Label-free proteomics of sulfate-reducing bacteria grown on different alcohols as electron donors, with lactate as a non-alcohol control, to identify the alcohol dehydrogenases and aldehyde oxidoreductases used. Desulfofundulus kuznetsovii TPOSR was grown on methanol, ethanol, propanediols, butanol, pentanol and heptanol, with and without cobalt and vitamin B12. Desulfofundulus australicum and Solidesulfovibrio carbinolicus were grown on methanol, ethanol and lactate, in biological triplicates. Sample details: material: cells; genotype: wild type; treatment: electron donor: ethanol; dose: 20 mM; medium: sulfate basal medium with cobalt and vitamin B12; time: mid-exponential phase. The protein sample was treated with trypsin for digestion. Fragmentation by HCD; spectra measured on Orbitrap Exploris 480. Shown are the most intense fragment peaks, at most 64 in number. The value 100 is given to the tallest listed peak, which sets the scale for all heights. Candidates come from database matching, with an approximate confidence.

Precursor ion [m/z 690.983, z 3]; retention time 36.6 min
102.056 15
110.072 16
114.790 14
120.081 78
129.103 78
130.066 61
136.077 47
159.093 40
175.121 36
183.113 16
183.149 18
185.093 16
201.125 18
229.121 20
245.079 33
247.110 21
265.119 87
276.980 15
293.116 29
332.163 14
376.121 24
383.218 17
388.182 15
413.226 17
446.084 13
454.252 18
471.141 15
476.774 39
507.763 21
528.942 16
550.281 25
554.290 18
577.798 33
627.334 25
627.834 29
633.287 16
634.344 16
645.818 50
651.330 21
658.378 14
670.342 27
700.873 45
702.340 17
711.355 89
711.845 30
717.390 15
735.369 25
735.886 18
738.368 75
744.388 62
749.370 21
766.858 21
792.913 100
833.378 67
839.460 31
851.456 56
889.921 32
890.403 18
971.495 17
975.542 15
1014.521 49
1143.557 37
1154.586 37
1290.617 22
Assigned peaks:
m/z 175.121: y1
m/z 413.226: y3
m/z 550.281: y4
m/z 651.330: y5
m/z 738.368: y6
m/z 851.456: y7
m/z 1014.521: y8
m/z 507.763: y8++
m/z 1143.557: y9
m/z 1290.617: y10
m/z 645.818: y10++
m/z 833.378: y13++
m/z 889.921: y14++
m/z 293.116: b2
m/z 702.340: y11-H2O++
m/z 766.858: y12-H2O++
m/z 388.182: b3-H2O
m/z 102.056: a1
m/z 265.119: a2
m/z 183.113: internal-LS-H2O
m/z 201.125: internal-LS
m/z 229.121: internal-LD
m/z 245.079: internal-DE
m/z 376.121: internal-DEM
m/z 110.072: imm. H
m/z 120.081: imm. F
m/z 136.077: imm. Y
Proposed peptides:
1) EYLDEMFEYLSTHHTR (0.99)
Modified residues: none
Intensity explained: 46%
Bond coverage: 11 of 15
Source protein: Uncharacterized protein (C3Y92_15805, A0A4P6HNH2)
Residues: 60-75
Residues whose order the peaks leave open: E1-Y2, D4-M6, H14-T15